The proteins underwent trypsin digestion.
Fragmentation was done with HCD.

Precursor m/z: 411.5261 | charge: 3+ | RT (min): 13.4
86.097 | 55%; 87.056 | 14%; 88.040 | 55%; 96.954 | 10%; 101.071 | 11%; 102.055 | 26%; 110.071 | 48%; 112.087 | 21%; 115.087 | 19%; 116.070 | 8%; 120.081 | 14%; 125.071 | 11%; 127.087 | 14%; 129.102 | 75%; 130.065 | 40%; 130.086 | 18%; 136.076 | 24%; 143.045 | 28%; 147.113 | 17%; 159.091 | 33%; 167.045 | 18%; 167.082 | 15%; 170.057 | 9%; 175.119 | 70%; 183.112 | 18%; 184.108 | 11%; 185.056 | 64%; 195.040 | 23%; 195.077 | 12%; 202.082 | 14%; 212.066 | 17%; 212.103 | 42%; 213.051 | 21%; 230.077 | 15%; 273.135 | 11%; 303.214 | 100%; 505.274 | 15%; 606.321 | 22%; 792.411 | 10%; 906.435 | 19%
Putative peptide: DNPNWTSDKR (firm)
Modifications: none | Molecular formula: C51H77N17O19 | Error: -1.4 ppm | Cleavages seen: 6 of 9 | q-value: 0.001 | Observed mass: 1231.556 Da | Order not fixed by the main ion series: D1-N2, N4-W5, S7-D8
Matched peaks: 87.056 [imm(N)], 88.040 [a1], 112.087 [imm(R-NH3)], 159.091 [imm(W)], 175.119 [y1], 202.082 [a2], 212.066 [b2-H2O], 213.051 [b2-NH3], 230.077 [b2], 303.214 [y2], 505.274 [y4], 606.321 [y5], 906.435 [y7]